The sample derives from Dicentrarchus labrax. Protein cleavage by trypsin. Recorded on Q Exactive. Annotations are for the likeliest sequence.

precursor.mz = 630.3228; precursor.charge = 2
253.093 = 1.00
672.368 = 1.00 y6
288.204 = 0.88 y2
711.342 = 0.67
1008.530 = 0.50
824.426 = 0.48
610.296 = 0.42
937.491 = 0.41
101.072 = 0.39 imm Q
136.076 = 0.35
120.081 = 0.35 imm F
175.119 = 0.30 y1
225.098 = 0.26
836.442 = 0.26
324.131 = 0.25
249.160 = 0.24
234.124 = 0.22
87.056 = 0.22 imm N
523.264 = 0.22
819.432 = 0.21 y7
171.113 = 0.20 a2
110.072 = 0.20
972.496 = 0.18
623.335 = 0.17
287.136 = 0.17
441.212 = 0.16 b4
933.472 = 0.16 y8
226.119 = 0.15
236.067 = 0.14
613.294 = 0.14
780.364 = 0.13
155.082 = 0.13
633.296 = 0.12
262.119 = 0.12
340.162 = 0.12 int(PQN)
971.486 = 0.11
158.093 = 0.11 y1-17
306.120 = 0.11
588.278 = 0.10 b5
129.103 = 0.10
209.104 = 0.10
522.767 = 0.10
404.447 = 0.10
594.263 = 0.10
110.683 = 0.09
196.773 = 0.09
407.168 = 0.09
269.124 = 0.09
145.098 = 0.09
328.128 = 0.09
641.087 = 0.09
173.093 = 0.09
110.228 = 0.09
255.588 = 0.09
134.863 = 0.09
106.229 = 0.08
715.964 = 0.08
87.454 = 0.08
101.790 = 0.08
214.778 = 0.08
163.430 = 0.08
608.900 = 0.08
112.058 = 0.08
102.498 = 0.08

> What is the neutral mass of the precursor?
1258.631 Da, where the mass equals 2 times (m/z − 1.00728).

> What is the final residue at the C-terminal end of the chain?
Arginine [R].

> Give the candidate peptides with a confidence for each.
TPQNFPTADLR
Reliability: 99%
Probably mixed in: DHATNVGIMFR, 2+, precursor 630.81. Ions: b2 253.093; b3 324.131; y5 623.335; y7 836.442; y8 937.491; y9 1008.530